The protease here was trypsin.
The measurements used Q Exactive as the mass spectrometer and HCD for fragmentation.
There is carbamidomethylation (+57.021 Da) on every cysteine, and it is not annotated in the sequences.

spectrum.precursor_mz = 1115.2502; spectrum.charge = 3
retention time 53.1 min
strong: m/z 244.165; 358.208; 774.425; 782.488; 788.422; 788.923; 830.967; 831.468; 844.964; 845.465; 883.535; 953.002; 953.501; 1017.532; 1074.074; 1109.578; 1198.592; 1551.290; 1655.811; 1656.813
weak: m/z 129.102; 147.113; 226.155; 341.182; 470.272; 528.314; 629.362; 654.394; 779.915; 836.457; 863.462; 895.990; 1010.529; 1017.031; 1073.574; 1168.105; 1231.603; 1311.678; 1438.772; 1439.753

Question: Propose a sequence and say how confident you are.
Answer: ARLEALKTPGTWNHITDQIGMFSFTGLNPK (prob. 0.99)

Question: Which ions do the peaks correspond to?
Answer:
- y1-H2O, 129.102
- y1, 147.113
- y2-H2O, 226.155
- y2, 244.165
- y3-NH3, 341.182
- y3, 358.208
- b4, 470.272
- y5, 528.314
- y6, 629.362
- b6, 654.394
- b14-NH3^2+, 779.915
- b7, 782.488
- b14^2+, 788.422
- b14^2+ isotope, 788.923
- b15-NH3^2+, 836.457
- b15^2+, 844.964
- b15^2+ isotope, 845.465
- y8, 863.462
- b8, 883.535
- b17^2+, 953.002
- b17^2+ isotope, 953.501
- y9, 1010.529
- b18^2+, 1017.031
- b18^2+ isotope, 1017.532
- b19^2+, 1073.574
- b19^2+ isotope, 1074.074
- parent-NH3^3+, 1109.578
- y11, 1198.592
- y12, 1311.678
- b13, 1438.772
- y15, 1655.811
- y15 isotope, 1656.813

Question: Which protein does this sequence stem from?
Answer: Aspartate aminotransferase, cytoplasmic (GOT1, P17174), residues 340 to 369.